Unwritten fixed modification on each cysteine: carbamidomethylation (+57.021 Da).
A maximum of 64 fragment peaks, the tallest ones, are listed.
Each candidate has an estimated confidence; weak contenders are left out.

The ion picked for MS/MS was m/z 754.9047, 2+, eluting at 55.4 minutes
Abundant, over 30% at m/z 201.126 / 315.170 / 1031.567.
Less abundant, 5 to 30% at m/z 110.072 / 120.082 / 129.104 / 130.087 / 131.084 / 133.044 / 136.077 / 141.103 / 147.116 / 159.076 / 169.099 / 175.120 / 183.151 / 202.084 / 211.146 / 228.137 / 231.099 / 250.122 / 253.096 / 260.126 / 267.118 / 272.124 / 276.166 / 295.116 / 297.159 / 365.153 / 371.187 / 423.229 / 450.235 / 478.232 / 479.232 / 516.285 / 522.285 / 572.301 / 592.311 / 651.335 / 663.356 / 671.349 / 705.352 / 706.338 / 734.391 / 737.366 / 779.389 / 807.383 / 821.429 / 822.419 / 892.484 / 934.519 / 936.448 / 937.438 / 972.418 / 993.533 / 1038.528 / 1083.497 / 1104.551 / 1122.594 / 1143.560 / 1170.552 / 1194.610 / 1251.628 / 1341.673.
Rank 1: ISNYPLSAALTCAK
Chance of being right: 99%
Other contenders: -
PTMs: only the fixed ones
Formula: C66H109N17O21S
Theoretical neutral mass: 1507.7705 Da
Share of listed intensity explained: 43%
Cleavages seen: 10 of 13
Precursor neutral mass: 1507.795 Da
Stretches of unproven order: I1-S2, T11-A13
Fragment annotation: y1-H2O 129.104; y1-NH3 130.087; imm(C(cam)) 133.044; imm(Y) 136.077; y1 147.116; b2 201.126; b3-H2O 297.159; b3 315.170; b4 478.232; y4 479.232; y10++ 516.285; y5 592.311; y6 663.356; b6-NH3 671.349; y7 734.391; y8 821.429; y9 934.519; y10 1031.567; y11 1194.610

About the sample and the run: Taxon: Homo sapiens. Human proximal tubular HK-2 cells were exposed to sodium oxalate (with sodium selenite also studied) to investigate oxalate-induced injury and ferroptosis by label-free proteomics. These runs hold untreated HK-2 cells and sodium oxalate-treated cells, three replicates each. Conditions of this sample: strain: HK-2; material: cells. Digest: trypsin. Data were collected with HCD fragmentation on Q Exactive.